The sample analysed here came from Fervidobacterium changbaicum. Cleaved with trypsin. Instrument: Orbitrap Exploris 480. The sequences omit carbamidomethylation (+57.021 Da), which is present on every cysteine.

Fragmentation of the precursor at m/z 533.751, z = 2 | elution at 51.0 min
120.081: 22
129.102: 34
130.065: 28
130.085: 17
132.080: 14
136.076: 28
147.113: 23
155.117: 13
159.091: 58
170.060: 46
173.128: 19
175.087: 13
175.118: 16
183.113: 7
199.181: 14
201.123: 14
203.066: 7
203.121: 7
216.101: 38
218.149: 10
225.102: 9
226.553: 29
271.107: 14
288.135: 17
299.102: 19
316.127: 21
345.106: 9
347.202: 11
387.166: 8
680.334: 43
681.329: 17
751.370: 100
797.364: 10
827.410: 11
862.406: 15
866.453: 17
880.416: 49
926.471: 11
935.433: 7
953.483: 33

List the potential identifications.
WEAFGEATR
Chance of being right: 99%

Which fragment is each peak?
| m/z | ion |
|---|---|
| 175.118 | y(1) +R |
| 347.202 | y(3) +AT |
| 680.334 | y(6) +FGE |
| 751.370 | y(7) +A |
| 880.416 | y(8) +E |
| 316.127 | b(2) +WE |
| 387.166 | b(3) +A |
| 862.406 | y(8)-18 |
| 288.135 | a(2) |
| 120.081 | F immonium |
| 159.091 | W immonium |

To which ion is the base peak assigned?
The peak at m/z 751.370 is the ion y(7), which here means the last 7 residues (AFGEATR), charge 1+.

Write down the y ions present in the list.
y1, y3, y6, y7 and y8.